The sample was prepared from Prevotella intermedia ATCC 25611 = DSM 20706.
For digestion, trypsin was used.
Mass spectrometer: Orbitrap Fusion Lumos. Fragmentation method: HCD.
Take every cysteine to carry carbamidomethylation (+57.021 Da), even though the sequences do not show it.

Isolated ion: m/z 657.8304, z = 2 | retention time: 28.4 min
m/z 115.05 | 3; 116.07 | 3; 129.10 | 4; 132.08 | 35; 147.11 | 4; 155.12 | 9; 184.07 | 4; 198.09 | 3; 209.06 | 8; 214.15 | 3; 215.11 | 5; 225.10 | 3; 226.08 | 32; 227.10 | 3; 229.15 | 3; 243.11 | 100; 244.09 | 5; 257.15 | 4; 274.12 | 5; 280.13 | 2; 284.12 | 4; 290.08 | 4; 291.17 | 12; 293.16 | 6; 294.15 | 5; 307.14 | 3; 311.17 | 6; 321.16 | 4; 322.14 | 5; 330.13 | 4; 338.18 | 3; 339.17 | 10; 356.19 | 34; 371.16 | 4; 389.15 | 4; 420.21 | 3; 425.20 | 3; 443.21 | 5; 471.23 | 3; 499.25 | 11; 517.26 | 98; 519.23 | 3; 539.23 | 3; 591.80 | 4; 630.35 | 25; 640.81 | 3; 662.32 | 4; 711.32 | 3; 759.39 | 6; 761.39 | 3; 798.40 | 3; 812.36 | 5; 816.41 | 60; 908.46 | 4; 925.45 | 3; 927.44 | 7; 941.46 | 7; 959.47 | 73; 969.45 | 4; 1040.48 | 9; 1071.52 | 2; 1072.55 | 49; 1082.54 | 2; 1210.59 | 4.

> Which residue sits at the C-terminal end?
The residue is lysine (K).

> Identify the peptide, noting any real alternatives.
NQIE[Methyl]GELPEGSK
Match probability: 90%

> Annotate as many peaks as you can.
- 147.11: y1+
- 291.17: y3+
- 420.21: y4+
- 517.26: y5+
- 630.35: y6+
- 759.39: y7+
- 816.41: y8+
- 959.47: y9+
- 1072.55: y10+
- 243.11: b2+
- 356.19: b3+
- 499.25: b4+
- 798.40: b7+
- 129.10: y1-H2O+
- 941.46: y9-H2O+
- 471.23: y9-H2O++
- 591.80: y11-H2O++
- 225.10: b2-H2O+
- 226.08: b2-NH3+
- 338.18: b3-H2O+
- 339.17: b3-NH3+
- 215.11: a2+
- 227.10: PE internal
- 229.15: IE[Methyl]-CO internal
- 257.15: IE[Methyl] internal
- 284.12: PEG internal
- 330.13: E[Methyl]GE internal
- 371.16: PEGS internal
- 443.21: IE[Methyl]GE internal

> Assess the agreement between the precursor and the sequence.
The expected m/z is 657.8304, making the error 0.0 ppm.

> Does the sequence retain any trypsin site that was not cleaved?
None present.

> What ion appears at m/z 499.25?
The peak at m/z 499.25 is the ion b4+, which here means the first 4 residues (NQIE), charge 1+.